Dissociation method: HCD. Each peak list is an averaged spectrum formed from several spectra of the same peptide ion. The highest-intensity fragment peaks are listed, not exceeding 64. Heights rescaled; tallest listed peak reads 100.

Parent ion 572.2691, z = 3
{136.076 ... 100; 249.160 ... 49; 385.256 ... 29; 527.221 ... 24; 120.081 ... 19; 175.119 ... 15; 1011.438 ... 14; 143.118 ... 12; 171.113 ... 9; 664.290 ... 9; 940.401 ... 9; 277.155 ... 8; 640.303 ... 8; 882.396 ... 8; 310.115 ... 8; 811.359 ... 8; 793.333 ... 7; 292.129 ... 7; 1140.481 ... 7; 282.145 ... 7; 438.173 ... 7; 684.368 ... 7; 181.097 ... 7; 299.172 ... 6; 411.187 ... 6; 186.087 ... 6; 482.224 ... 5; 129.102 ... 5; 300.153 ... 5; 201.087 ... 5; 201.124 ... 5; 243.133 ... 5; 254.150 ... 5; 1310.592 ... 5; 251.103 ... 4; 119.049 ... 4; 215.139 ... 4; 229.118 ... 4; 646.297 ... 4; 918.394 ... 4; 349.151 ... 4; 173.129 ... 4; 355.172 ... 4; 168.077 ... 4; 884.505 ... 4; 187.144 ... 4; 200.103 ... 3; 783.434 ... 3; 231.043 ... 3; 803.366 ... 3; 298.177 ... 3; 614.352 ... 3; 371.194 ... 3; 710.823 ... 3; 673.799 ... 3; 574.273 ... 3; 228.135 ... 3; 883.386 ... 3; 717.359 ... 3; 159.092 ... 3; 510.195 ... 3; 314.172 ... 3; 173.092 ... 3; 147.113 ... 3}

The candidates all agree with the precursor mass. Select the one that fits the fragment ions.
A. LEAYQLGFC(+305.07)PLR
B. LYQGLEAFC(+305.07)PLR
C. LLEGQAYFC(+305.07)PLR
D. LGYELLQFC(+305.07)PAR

Answer: B (LYQGLEAFC(+305.07)PLR).

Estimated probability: 0.99
Marked peaks: 120.081 immonium F, 136.076 immonium Y, 143.118 internal GL-CO, 171.113 internal GL, 173.092 internal EA-CO, 175.119 y1, 186.087 internal QG, 201.087 internal EA, 215.139 internal LE-CO, 243.133 internal LE, 249.160 a2, 277.155 b2, 282.145 internal GLE-H2O, 292.129 internal YQ, 299.172 internal QGL, 300.153 internal GLE, 314.172 internal LEA, 349.151 internal YQG, 371.194 internal GLEA, 385.256 y3, 710.823 y10-H2O++, 793.333 y4, 940.401 y5, 1011.438 y6, 1140.481 y7, 1310.592 y9